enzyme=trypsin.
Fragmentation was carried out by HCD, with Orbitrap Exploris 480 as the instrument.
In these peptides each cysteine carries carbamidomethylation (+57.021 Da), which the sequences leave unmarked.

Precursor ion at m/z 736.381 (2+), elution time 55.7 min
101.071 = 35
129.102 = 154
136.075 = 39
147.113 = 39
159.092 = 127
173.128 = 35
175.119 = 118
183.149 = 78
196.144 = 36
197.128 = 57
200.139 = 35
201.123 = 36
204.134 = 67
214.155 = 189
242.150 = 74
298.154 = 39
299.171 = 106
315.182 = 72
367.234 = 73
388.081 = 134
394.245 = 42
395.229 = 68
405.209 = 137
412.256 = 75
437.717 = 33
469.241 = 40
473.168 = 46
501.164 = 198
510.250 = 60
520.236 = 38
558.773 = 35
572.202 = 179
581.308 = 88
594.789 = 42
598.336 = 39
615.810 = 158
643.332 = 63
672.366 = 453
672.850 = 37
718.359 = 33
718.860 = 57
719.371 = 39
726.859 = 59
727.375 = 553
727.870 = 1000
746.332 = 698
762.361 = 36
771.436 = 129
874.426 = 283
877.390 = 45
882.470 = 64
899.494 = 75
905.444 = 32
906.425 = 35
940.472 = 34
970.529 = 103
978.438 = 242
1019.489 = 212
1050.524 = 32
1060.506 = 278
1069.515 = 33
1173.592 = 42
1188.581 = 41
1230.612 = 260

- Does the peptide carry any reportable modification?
  No, nothing to report.

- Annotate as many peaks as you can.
  y1 +R at 175.119, y3 +TE at 405.209, y4 +D at 520.236, y6 +PE at 746.332, y7 +K at 874.426, y7²⁺ at 437.717, y8 +W at 1060.506, y9 +L at 1173.592, y10 +G at 1230.612, y10²⁺ at 615.810, b2 +QI at 242.150, b3 +G at 299.171, b4 +L at 412.256, b5 +W at 598.336, b4-H2O at 394.245, b4-NH3 at 395.229, b5-NH3 at 581.308, b9-NH3 at 1050.524, a1 at 101.071, a2 at 214.155, precursor-H2O²⁺ at 727.375, precursor-NH3²⁺ at 727.870, int. WK at 315.182, imm W at 159.092

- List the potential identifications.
  QIGLWKPEDTER
Conf.: very strong, 99%
Likely co-fragmented peptide: LSAAGRGEYNPITDNDSELGK, charge 3, m/z 736.36; its peaks: y1 at 147.113, b2 at 201.123, y2 at 204.134, y7 at 762.361, y8 at 877.390, b9 at 905.444, y9 at 978.438, b10 at 1019.489, y11 at 1188.581